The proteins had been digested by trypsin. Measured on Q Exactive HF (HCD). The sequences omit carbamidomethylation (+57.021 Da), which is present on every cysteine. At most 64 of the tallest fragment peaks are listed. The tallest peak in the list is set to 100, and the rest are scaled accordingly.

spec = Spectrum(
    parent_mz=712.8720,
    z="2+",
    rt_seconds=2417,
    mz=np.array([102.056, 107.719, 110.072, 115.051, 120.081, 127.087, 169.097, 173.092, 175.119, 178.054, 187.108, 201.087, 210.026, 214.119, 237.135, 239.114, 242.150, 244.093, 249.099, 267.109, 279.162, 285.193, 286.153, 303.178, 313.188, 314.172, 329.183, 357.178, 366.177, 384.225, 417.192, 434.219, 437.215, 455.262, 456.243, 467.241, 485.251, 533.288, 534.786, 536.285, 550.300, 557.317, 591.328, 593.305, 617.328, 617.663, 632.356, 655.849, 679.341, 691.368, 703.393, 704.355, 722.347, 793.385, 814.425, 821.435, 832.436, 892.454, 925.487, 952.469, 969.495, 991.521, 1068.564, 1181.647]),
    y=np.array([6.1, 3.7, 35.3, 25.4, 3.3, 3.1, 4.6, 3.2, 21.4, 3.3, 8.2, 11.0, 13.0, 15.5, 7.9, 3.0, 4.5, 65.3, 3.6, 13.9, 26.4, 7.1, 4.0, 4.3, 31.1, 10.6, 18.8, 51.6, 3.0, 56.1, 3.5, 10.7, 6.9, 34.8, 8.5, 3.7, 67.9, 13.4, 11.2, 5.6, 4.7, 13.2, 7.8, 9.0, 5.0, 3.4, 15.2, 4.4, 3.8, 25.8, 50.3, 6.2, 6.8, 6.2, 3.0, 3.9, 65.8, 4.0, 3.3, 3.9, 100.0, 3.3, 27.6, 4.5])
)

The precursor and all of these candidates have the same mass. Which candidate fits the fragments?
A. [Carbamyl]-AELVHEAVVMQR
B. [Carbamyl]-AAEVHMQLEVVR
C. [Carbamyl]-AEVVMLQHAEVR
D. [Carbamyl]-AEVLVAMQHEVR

Best fit: A

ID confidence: 90%
Fragment annotation:
y1	175.119
y2	303.178
y3	434.219
y4	533.288
y5	632.356
y6	703.393
y7	832.436
y8	969.495
y8^2	485.251
y9	1068.564
y9^2	534.786
y10	1181.647
y10^2	591.328
y11^2	655.849
b1	115.051
b2	244.093
b3	357.178
b4	456.243
b5	593.305
b6	722.347
b7	793.385
b8	892.454
b9	991.521
y2-NH3	286.153
y3-NH3	417.192
y7-H2O	814.425
y8-NH3	952.469
a3	329.183
prec-NH3^2	704.355
int EA-CO	173.092
int EA	201.087
int VH	237.135
int HE-CO	239.114
int HE-H2O	249.099
int HE	267.109
int VHE	366.177
int VHEA	437.215
E immonium	102.056
H immonium	110.072